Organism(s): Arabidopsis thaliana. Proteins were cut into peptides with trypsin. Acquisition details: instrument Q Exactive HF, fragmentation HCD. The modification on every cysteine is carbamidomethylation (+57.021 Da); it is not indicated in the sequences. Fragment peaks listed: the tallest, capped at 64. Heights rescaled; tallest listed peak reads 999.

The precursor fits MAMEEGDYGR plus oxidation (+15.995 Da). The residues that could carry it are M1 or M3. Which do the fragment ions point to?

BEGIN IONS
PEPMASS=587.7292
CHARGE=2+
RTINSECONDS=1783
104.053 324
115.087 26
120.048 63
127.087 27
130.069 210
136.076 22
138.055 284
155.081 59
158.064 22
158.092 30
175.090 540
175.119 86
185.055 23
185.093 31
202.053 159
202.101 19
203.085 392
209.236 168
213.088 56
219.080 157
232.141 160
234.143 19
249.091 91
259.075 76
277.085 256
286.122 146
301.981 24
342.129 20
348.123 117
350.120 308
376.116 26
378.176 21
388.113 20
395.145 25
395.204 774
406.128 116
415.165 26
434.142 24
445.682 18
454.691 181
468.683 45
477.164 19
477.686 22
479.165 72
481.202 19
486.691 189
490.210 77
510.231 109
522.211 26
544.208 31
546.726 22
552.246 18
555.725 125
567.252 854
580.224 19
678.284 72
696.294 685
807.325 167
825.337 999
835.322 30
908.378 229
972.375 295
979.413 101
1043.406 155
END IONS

The modified residue is M3: MAM[Oxidation]EEGDYGR. Ion evidence (b2 at 203.085, y8^2+ at 486.691 and y8 at 972.375) fits M3, not M1.

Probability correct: 0.99
Matched peaks:
mz,ion
104.053,imm. M
136.076,imm. Y
158.092,y1-17
175.090,a2
175.119,y1
203.085,b2
219.080,internal AM[Oxidation]
232.141,y2
249.091,internal M[Oxidation]E-28
259.075,internal M[Oxidation]E-18
277.085,internal M[Oxidation]E
286.122,b3-64
348.123,internal AM[Oxidation]E
350.120,b3
378.176,y3-17
395.204,y3
406.128,internal M[Oxidation]EE
415.165,b4-64
454.691,y8-64^2+
477.164,internal AM[Oxidation]EE
477.686,y8-18^2+
479.165,b4
486.691,y8^2+
490.210,y9-64^2+
510.231,y4
522.211,y9^2+
544.208,b5-64
555.725,precursor-64^2+
567.252,y5
678.284,y6-18
696.294,y6
807.325,y7-18
825.337,y7
908.378,y8-64
972.375,y8
979.413,y9-64
1043.406,y9